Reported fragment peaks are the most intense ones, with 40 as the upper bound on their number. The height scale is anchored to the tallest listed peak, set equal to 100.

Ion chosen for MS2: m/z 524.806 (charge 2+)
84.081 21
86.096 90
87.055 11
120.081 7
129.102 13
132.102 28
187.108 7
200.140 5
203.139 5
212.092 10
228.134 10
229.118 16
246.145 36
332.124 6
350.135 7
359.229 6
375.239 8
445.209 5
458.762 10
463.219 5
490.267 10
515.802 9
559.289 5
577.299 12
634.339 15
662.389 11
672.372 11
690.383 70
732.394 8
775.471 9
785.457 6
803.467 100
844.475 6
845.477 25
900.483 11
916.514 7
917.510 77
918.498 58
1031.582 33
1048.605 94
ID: KVFDSLLNL
Est. probability: 0.99
Mods: none
Intensity explained: 76%
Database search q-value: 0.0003
Source protein: Claudin-1 (CLDN1, O95832)
Organism: Homo sapiens
Measured neutral mass: 1047.597 Da
Order not fixed by the main ion series: K1-F3
Fragment assignments:
84.081 21 immonium K-17
86.096 90 immonium L/I
87.055 11 immonium N
120.081 7 immonium F
129.102 13 ?
132.102 28 y_1
187.108 7 ?
200.140 5 ?
203.139 5 ?
212.092 10 ?
228.134 10 y_2-18
229.118 16 y_2-17
246.145 36 y_2
332.124 6 int FDS-18
350.135 7 int FDS
359.229 6 y_3
375.239 8 b_3
445.209 5 ?
458.762 10 ?
463.219 5 int FDSL
490.267 10 b_4
515.802 9 parent-18^2+
559.289 5 b_5-18
577.299 12 b_5
634.339 15 ?
662.389 11 a_6
672.372 11 b_6-18
690.383 70 b_6
732.394 8 ?
775.471 9 a_7
785.457 6 b_7-18
803.467 100 b_7
844.475 6 ?
845.477 25 ?
900.483 11 b_8-17
916.514 7 ?
917.510 77 b_8
918.498 58 ?
1031.582 33 ?
1048.605 94 parent

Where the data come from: The sample under study is from Homo sapiens. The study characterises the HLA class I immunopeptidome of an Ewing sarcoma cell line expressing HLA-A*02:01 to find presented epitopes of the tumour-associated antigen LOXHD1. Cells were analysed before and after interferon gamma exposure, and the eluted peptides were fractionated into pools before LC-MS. Sample conditions: run type: fraction series; strain: SK-N-MC expressing HLA-A*02:01; material: cells; health: Ewing sarcoma; treatment: untreated; extract: HLA class I peptides (bb7.2 immunoprecipitation); fraction: 5. Was there a digestion step? No, the peptides were measured without protease treatment. The instrument used was Orbitrap Fusion.